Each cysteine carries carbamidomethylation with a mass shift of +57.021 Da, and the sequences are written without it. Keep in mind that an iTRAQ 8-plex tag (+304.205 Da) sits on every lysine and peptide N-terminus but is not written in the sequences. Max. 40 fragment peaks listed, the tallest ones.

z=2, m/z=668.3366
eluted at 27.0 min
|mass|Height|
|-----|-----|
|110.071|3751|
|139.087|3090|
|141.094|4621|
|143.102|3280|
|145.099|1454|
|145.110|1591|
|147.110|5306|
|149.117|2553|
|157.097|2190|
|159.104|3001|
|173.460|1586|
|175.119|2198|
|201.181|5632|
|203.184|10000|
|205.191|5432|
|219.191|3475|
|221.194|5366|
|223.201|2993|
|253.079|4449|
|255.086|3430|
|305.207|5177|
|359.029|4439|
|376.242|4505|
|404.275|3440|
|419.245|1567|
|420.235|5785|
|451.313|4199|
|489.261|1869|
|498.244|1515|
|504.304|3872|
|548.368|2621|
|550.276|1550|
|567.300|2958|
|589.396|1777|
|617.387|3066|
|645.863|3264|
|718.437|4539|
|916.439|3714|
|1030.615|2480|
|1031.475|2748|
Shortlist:
* DWYPAHSR: 90%
PTMs: only the fixed ones | Precursor mass error: -6.6 ppm | Bonds covered: 3 of 7 | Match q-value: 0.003 | Stretches of unproven order: W2-Y3, P4-S7
Matched peaks: 175.119: y1+ +R | 567.300: y5+ | 916.439: y7+ +WY | 420.235: b1+ +D | 550.276: y5-NH3+ | 110.071: H immonium

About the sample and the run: The material is from Sus scrofa domesticus. The sample: run type: fraction series; strain: Duroc x Landrace x Large White crossbred; material: longissimus dorsi skeletal muscle; multiplexed diets: control (1.31% lysine), lysine deficiency (0.83% lysine), lysine rescue, pooled reference; fraction: 14. Protease: trypsin. Measured on Orbitrap Fusion (HCD).